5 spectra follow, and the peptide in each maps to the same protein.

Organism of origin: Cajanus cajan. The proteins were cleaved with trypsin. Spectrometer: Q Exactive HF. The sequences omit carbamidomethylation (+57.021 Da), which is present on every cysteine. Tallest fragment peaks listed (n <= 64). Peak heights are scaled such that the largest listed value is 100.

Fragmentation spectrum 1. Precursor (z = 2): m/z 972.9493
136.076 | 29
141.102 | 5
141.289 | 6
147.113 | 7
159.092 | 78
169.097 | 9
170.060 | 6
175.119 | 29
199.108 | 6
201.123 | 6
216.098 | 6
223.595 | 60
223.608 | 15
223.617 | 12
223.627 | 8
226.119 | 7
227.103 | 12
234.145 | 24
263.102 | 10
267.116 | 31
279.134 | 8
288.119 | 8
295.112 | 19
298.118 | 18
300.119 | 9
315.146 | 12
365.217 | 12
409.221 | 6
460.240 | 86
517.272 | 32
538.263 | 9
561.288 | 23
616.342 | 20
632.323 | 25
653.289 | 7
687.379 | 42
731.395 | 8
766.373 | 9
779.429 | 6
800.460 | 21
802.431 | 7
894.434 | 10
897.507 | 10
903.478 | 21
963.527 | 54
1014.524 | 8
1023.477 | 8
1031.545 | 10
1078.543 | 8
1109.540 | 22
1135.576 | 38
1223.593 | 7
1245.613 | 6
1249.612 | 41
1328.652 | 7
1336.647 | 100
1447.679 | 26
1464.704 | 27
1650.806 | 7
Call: MYWQSNGDYLAVNVER (secure)
Peak assignments:
- Y immonium, 136.076
- W immonium, 159.092
- y1, 175.119
- int(QS), 216.098
- a2, 267.116
- b2, 295.112
- int(WQ), 315.146
- y4, 517.272
- y5, 616.342
- y6, 687.379
- y7, 800.460
- y8, 963.527
- y9, 1078.543
- y10, 1135.576
- y11, 1249.612
- y12, 1336.647
- y13-NH3, 1447.679
- y13, 1464.704
- y14, 1650.806

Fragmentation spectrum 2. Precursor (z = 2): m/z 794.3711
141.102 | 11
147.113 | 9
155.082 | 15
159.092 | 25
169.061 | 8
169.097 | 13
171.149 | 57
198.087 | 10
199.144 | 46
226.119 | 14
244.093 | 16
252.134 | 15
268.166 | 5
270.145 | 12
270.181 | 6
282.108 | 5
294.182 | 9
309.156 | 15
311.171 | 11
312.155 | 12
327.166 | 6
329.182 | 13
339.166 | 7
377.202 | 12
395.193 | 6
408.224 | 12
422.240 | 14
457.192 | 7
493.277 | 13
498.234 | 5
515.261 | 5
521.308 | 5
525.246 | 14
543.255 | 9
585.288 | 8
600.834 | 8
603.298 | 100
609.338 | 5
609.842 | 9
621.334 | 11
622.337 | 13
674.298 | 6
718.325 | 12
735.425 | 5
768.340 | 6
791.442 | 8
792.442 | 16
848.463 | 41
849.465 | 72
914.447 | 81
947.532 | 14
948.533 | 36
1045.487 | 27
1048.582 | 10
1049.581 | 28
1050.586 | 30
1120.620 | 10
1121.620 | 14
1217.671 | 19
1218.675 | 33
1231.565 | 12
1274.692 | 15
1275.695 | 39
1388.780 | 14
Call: EGGLWMPVDPETEK (secure)
Peak assignments:
- y1, 147.113
- W immonium, 159.092
- b2-H2O, 169.061
- b3, 244.093
- int(PVD), 312.155
- b4-H2O, 339.166
- y3, 377.202
- int(PETE), 457.192
- a5, 515.261
- b5-H2O, 525.246
- b5, 543.255
- y5-H2O, 585.288
- y5, 603.298
- b6, 674.298
- y6, 718.325
- y8, 914.447
- y9, 1045.487
- y10, 1231.565

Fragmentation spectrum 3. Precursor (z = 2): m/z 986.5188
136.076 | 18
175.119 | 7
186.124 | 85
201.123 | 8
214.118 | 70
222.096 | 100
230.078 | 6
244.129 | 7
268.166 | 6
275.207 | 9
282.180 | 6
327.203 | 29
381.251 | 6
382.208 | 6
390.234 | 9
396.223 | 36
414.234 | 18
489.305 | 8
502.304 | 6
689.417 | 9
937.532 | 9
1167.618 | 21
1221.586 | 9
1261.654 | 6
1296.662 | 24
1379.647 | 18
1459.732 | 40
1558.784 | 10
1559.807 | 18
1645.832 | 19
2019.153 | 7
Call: NVLSVYETETFSLVDKK (secure)
Peak assignments:
- Y immonium, 136.076
- a2, 186.124
- int(LS), 201.123
- b2, 214.118
- int(DK), 244.129
- y2, 275.207
- b3, 327.203
- y3, 390.234
- b4-H2O, 396.223
- b4, 414.234
- y4, 489.305
- y6, 689.417
- y8, 937.532
- y10, 1167.618
- y11, 1296.662
- y12, 1459.732
- y13, 1558.784
- y14, 1645.832

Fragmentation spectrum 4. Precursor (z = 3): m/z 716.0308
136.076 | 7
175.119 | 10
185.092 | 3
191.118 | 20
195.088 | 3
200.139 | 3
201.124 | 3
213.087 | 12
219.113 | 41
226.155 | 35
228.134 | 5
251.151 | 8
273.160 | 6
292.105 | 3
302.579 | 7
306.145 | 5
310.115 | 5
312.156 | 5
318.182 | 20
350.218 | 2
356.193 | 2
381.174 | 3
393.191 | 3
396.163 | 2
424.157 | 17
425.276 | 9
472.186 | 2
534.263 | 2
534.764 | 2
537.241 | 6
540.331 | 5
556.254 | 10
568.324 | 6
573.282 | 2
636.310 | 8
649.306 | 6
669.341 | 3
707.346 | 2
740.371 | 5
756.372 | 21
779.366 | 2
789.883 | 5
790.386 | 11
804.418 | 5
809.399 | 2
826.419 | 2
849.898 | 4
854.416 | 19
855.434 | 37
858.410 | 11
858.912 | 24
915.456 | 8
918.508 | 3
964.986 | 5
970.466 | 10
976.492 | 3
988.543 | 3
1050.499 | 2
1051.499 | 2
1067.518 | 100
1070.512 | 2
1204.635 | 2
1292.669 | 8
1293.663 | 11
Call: FAVIHGDNPKPDVSIYSMR (secure)
Peak assignments:
- Y immonium, 136.076
- y1, 175.119
- int(PD-CO), 185.092
- a2, 191.118
- int(HG), 195.088
- int(SI), 201.124
- int(PD), 213.087
- b2, 219.113
- int(PK), 226.155
- int(IH), 251.151
- int(HGD), 310.115
- int(PDV), 312.156
- b3, 318.182
- int(VIH), 350.218
- y3, 393.191
- int(HGDN), 424.157
- y9 2+, 534.263
- y9 2+ iso1, 534.764
- a5, 540.331
- y4, 556.254
- b5, 568.324
- y5, 669.341
- b7, 740.371
- y6, 756.372
- y14 2+, 789.883
- a8, 826.419
- y15-NH3 2+, 849.898
- b8, 854.416
- y7, 855.434
- y15 2+, 858.410
- y8, 970.466
- y9-NH3, 1050.499
- y9-NH3 iso1, 1051.499
- y9, 1067.518
- y11, 1292.669
- y11 iso1, 1293.663

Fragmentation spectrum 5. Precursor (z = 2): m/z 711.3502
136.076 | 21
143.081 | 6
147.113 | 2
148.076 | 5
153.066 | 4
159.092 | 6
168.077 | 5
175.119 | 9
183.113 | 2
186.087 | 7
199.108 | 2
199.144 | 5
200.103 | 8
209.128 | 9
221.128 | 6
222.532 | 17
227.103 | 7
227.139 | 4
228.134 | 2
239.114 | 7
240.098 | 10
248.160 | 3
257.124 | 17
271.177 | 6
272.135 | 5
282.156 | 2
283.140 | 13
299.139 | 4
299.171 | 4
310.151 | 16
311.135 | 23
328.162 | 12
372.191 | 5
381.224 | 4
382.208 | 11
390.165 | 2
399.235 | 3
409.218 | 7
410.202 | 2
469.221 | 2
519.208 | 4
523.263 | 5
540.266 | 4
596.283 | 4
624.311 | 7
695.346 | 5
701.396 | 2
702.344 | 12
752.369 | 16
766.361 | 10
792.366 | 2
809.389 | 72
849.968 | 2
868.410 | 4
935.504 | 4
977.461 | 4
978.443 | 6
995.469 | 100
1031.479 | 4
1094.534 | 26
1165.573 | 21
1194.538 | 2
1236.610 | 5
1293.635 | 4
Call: QGAAVWGGATSFNR (secure)
Peak assignments:
- int(AA), 143.081
- W immonium, 159.092
- b2-H2O, 168.077
- y1, 175.119
- b2, 186.087
- int(GAA), 200.103
- b3-H2O, 239.114
- b3-NH3, 240.098
- b3, 257.124
- y2-NH3, 272.135
- int(GAAV), 299.171
- b4-H2O, 310.151
- b4-NH3, 311.135
- b4, 328.162
- b5-H2O, 409.218
- b5-NH3, 410.202
- y4, 523.263
- b6-NH3, 596.283
- y5, 624.311
- y6, 695.346
- p-H2O 2+, 702.344
- y7, 752.369
- y8-NH3, 792.366
- y8, 809.389
- y9-H2O, 977.461
- y9-NH3, 978.443
- y9, 995.469
- y10, 1094.534
- y11, 1165.573
- y12, 1236.610
- y13, 1293.635

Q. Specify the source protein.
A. Eukaryotic translation initiation factor 3 subunit B (KK1_043450, A0A151QYS0).

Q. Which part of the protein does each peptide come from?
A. EGGLWMPVDPETEK (94-107), QGAAVWGGATSFNR (234-247), NVLSVYETETFSLVDKK (341-357), MYWQSNGDYLAVNVER (416-431), FAVIHGDNPKPDVSIYSMR (479-497).

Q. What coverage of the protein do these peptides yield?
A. Out of 719 residues, 80; that is 11%.